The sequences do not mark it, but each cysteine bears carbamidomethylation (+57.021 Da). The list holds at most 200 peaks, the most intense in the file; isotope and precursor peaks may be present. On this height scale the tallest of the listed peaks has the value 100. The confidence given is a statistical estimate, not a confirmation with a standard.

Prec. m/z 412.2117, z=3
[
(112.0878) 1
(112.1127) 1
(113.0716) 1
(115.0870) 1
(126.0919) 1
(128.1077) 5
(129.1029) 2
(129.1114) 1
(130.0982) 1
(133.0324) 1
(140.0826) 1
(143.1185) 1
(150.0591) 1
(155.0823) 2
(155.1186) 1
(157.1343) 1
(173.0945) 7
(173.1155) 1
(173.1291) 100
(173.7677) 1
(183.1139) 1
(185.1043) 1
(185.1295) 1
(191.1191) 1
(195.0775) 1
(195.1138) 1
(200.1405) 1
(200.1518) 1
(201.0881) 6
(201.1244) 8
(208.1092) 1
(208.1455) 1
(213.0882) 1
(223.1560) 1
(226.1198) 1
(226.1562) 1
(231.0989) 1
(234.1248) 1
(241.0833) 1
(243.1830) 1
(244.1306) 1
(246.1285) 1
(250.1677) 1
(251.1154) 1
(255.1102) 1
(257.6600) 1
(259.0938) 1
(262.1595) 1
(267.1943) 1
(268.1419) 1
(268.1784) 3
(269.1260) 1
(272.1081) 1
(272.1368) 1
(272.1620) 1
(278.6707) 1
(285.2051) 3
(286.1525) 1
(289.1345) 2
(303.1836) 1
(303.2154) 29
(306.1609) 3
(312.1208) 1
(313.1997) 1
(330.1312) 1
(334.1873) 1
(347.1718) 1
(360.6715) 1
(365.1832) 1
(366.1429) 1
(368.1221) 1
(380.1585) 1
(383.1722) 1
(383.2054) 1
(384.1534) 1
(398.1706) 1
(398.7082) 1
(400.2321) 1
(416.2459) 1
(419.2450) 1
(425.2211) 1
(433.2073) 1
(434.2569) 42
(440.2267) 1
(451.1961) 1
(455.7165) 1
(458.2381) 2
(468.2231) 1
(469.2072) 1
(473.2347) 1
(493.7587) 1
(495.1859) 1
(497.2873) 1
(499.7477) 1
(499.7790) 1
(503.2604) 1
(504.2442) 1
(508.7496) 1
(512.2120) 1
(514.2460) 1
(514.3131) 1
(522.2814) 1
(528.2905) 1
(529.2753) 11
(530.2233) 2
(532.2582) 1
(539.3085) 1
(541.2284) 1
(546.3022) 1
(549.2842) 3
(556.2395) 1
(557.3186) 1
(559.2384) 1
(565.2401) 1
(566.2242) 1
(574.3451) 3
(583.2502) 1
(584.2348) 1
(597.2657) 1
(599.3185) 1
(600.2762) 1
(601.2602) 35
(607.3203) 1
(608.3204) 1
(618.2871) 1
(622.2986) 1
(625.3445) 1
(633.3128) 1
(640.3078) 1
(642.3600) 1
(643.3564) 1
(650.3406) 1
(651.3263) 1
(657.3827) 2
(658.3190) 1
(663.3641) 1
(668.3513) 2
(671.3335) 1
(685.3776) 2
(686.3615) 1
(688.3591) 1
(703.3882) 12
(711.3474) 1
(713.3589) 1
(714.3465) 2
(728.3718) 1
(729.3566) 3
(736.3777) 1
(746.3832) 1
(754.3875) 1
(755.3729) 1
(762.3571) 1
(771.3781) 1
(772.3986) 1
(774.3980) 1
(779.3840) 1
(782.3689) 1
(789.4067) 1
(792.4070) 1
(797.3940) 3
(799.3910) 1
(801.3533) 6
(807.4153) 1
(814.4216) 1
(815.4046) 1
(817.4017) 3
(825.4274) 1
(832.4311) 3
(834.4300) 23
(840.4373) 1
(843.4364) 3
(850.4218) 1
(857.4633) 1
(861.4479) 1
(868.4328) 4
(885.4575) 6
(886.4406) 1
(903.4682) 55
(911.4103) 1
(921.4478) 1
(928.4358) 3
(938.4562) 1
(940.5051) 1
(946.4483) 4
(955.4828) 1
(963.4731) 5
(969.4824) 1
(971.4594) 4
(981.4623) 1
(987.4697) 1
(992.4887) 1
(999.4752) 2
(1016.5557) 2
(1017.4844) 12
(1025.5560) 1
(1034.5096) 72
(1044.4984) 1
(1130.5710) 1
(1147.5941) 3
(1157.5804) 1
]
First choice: SIAEERDKRM
ID confidence: 99%
Elemental formula: C49H87N17O18S; Calculated monoisotopic mass: 1233.6136 Da; Intensity explained: 57%; Taxon: Caenorhabditis elegans; Specificity: one end was not made by the enzyme; Residues the ladder does not order: E5-R6
Explained peaks: 112.0878 is imm(R-NH3), 150.0591 is y1, 157.1343 is int. IA-CO, 173.0945 is int. AE-CO, 173.1291 is a2, 183.1139 is b2-H2O, 185.1295 is int. IA, 201.0881 is int. AE, 201.1244 is b2, 231.0989 is int. EE-CO, 241.0833 is int. EE-H2O, 244.1306 is int. DK, 259.0938 is int. EE, 268.1419 is int. ER-H2O, 272.1368 is int. RD, 272.1620 is b3, 285.2051 is int. KR, 286.1525 is int. ER, 289.1345 is y2-NH3, 306.1609 is y2, 312.1208 is int. AEE-H2O, 330.1312 is int. AEE, 383.2054 is y9^3, 400.2321 is int. RDK, 416.2459 is y3-H2O, 434.2569 is y3, 473.2347 is y7-H2O^2, 508.7496 is y8-H2O^2, 529.2753 is int. ERDK, 530.2233 is int. EERD, 532.2582 is y4-NH3, 549.2842 is y4, 688.3591 is y5-NH3, 817.4017 is y6-NH3, 834.4300 is y6, 946.4483 is y7-NH3, 963.4731 is y7, 1017.4844 is y8-NH3, 1034.5096 is y8, 1130.5710 is y9-NH3, 1147.5941 is y9

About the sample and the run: Taxonomy: Caenorhabditis elegans. Sample conditions: strain: syp-4::ha(ie29); gfp::cosa-1(meIs8); genotype: HA-tagged SYP-4, GFP-tagged COSA-1; material: meiotic nuclei from germline; time: young adult (48 hours after L1); medium: peptone-enriched nematode growth medium with E. coli OP50; treatment: bait: anti-HA antibody (SYP-4::HA); extract: anti-HA immunoprecipitation, in-gel digestion. Protein cleavage by chymotrypsin.